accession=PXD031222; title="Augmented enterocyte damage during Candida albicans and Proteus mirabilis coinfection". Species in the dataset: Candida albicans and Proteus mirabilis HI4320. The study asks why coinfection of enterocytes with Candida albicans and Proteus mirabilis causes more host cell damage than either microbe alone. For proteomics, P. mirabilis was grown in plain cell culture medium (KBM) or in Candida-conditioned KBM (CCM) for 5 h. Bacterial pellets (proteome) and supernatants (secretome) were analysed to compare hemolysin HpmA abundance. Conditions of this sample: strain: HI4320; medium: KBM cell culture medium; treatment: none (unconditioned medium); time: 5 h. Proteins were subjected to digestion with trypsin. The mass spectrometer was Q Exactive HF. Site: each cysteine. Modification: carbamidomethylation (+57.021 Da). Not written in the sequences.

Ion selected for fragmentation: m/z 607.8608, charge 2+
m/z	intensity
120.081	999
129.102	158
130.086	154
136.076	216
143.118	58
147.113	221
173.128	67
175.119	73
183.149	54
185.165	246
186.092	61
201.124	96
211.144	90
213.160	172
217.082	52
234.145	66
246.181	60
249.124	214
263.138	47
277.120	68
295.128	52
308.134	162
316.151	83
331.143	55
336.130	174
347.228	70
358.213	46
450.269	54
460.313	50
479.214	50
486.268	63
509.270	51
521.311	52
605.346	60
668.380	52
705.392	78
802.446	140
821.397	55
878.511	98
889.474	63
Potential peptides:
1) IVISPPVGSAFK | 99%
Explained intensity: 52%; Source protein: Glutamate synthase [NADPH] large chain (gltB, B4EXM7); Species: Proteus mirabilis; Precursor neutral mass: 1213.707 Da
Annotated peaks:
120.081 immonium F
185.165 a2
147.113 y1
213.160 b2
129.102 y1-H2O
130.086 y1-NH3
802.446 y8
201.124 int(IS)
705.392 y7
173.128 int(IS-CO)
889.474 y9
509.270 y5